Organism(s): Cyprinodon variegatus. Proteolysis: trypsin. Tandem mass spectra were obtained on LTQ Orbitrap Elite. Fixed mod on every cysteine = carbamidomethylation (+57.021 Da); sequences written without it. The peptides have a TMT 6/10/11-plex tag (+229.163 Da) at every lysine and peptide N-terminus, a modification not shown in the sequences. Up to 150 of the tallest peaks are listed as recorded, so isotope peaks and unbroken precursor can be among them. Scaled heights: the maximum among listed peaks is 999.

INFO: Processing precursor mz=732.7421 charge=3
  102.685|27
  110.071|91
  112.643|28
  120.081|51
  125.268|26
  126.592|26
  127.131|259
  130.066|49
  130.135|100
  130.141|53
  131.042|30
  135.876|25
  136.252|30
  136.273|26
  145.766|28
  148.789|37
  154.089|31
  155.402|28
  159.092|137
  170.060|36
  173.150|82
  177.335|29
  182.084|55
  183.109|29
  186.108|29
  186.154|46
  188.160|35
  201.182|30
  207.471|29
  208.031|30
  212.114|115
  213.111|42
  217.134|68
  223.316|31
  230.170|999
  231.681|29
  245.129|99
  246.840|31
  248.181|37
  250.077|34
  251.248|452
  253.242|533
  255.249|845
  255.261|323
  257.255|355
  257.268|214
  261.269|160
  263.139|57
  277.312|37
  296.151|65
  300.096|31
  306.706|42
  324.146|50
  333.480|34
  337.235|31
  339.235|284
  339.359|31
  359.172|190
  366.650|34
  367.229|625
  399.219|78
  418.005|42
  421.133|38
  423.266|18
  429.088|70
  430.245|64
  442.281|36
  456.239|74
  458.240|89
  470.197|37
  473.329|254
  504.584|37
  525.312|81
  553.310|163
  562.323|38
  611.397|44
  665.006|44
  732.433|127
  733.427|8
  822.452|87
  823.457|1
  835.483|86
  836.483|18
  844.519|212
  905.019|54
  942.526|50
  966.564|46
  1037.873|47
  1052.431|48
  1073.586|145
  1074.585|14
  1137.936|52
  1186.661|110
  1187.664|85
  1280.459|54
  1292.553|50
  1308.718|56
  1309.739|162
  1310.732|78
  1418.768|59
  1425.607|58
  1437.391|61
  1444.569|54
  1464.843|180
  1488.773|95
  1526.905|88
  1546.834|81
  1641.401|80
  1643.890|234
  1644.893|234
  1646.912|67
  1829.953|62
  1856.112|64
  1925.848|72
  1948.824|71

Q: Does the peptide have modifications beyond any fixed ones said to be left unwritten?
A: None.

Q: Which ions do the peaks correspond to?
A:
  473.329 y2 +PK
  844.519 y5 +NTR
  1073.586 y7 +ND
  1186.661 y8 +I
  1546.834 y11 +FNV
  1643.890 y12 +P
  822.452 y12^2
  1829.953 y13 +W
  367.229 b1 +H
  553.310 b2 +W
  399.219 b4^2 +PF
  456.239 b5^2 +N
  562.323 b7^2 +VI
  306.706 y3-17^2
  942.526 y6-17
  339.235 a1
  525.312 a2
  359.172 internal PFN
  458.240 internal PFNV
  110.071 immonium H
  120.081 immonium F
  159.092 immonium W
  230.170 intact tag
  127.131 reporter
  130.135 reporter
  130.141 reporter
  1074.585 y7 isotope
  1187.664 y8 isotope
  1644.893 y12 isotope

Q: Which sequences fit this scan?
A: HWPFNVINDNTRPK
Posterior probability: 99%
Other candidates: nothing close

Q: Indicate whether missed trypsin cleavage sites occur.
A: No, none.

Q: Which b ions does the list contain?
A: b1, b2, b4, b5 and b7.